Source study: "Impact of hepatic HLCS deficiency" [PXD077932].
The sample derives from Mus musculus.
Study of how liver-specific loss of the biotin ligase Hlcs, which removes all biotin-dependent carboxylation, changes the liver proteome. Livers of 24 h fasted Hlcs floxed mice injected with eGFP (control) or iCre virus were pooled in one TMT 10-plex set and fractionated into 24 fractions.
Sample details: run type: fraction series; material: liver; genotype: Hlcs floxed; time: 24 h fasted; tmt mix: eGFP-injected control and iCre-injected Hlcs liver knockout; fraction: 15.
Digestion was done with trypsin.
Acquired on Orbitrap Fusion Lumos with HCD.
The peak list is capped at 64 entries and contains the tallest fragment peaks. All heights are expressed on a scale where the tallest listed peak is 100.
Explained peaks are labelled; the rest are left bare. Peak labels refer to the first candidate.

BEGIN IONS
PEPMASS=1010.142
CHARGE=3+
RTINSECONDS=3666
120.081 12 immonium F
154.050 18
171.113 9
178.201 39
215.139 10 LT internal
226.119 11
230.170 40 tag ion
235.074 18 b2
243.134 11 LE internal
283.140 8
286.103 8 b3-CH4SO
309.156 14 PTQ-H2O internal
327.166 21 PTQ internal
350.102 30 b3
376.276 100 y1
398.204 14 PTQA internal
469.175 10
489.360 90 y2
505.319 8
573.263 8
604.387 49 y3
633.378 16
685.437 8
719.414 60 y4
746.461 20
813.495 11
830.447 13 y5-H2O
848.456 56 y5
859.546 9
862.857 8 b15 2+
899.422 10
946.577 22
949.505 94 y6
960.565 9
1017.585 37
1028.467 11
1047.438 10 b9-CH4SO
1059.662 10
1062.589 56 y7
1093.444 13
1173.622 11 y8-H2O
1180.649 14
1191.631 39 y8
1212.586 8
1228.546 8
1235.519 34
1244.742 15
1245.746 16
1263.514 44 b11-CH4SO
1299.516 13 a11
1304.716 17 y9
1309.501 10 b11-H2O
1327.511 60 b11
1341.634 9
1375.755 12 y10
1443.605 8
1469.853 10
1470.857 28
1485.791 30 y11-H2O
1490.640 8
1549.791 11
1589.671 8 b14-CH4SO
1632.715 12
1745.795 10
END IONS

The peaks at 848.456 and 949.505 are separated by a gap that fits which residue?
gap=101.049; residue=threonine (T); residue mass=101.048

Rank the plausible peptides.
SM(ox)DFEEAERSEPTQALELTEDDIK(tmt)
Confidence: confident, 99%

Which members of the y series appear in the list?
y1, y2, y3, y4, y5, y6, y7, y8, y9 and y10.